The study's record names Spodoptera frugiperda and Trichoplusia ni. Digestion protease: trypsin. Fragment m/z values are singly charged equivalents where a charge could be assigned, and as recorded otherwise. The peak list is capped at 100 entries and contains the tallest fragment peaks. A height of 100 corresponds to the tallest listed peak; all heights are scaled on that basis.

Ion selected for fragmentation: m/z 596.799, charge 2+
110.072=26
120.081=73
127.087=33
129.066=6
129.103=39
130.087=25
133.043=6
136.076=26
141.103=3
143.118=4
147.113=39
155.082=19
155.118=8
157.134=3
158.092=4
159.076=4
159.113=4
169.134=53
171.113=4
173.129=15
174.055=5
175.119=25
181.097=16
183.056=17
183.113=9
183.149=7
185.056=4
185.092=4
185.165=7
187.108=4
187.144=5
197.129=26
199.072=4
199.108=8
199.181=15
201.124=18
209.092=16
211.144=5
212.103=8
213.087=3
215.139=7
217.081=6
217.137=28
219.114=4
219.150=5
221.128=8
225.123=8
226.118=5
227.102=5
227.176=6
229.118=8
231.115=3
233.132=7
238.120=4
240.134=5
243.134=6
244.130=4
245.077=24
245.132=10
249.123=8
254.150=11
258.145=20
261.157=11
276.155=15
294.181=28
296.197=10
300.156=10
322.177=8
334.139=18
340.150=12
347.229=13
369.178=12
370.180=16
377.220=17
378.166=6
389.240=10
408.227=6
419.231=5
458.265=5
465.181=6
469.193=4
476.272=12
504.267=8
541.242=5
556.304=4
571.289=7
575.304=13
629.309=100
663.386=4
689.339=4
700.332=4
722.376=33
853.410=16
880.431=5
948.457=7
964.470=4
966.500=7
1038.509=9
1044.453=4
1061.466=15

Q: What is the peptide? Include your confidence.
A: EPLMFADIEK, 99%

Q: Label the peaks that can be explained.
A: 120.081: immonium F, 129.103: y1-H2O, 130.087: y1-NH3, 147.113: y1, 199.108: a2, 209.092: b2-H2O, 227.102: b2, 258.145: y2-H2O, 276.155: y2, 300.156: internal-ADI, 322.177: b3-H2O, 334.139: internal-FAD, 389.240: y3, 465.181: internal-MFAD, 504.267: y4, 575.304: y5, 689.339: b6, 722.376: y6, 853.410: y7, 966.500: y8

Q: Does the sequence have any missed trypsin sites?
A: There are none.

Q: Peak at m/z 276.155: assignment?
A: The signal at m/z 276.155 is annotated y2: the last 2 residues (EK), charge 1+.